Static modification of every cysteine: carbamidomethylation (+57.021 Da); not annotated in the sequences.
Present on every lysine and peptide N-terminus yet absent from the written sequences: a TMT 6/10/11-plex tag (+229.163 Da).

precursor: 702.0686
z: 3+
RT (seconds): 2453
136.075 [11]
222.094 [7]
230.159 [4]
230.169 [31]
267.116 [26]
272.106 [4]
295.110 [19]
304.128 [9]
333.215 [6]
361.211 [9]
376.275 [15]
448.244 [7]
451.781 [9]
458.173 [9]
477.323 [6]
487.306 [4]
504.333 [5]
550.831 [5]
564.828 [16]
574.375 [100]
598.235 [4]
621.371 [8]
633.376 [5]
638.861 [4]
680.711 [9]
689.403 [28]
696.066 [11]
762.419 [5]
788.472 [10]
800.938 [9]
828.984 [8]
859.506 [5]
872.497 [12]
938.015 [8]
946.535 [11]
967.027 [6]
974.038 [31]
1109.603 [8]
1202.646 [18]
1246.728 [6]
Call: MSPKPELTEEQK - 0.99
PTMs: only the fixed ones
Elemental formula: C84[13C]12H161N18[15N]3O28S
Mass error: -0.7 ppm
Backbone bonds with an ion: 9 of 11
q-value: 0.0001
Observed mass: 2103.184 Da
Stretches of unproven order: P3-K4, P5-E6
Explained peaks: {"230.169": "whole tag", "333.215": "a1", "361.211": "b1", "376.275": "y1", "448.244": "b2", "451.781": "b4++", "487.306": "y2-NH3", "504.333": "y2", "564.828": "b6++", "621.371": "b7++", "633.376": "y3", "696.066": "p-H2O+++", "762.419": "y4", "800.938": "b10++", "828.984": "y10++", "872.497": "y11++", "1202.646": "y8"}

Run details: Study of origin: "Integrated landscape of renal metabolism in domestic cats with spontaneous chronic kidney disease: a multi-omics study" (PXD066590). The sample derives from Felis catus. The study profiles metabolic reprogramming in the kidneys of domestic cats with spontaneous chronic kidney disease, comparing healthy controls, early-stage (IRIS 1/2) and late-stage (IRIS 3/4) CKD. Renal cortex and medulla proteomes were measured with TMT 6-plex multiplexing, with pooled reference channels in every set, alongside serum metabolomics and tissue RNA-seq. The sample: material: kidney medulla. Proteins were cut into peptides with trypsin. Instrument | Orbitrap Fusion Lumos.